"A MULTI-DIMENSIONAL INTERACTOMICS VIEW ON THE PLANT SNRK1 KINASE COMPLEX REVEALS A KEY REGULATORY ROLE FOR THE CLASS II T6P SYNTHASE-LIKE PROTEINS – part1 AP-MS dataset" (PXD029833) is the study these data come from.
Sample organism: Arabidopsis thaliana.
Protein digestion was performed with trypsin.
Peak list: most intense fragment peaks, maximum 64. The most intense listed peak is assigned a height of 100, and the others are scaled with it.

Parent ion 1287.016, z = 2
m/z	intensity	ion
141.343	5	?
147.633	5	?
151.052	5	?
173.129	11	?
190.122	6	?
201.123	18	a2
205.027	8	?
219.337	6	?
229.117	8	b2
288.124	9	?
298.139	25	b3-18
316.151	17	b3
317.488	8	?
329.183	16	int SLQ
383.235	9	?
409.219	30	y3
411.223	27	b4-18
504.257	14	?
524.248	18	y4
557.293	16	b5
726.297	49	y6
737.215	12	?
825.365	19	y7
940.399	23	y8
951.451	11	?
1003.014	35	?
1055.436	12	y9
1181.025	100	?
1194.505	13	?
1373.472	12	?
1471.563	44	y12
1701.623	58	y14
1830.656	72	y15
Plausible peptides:
* EVSLQWEDDWDDDDVSDDFSR, probability 99%
Modifications: none | Chemical formula: C109H149N27O46 | Calculated monoisotopic mass: 2572.0150 Da | Bond coverage: 12 of 20 | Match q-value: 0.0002 | Protein: Protein DSS1 HOMOLOG ON CHROMOSOME V (DSS1(V), Q9FL96) | Residues: 40-60 | Residues whose order the peaks leave open: E1-V2, L4-Q5, W10-D12, S16-D17, F19-R21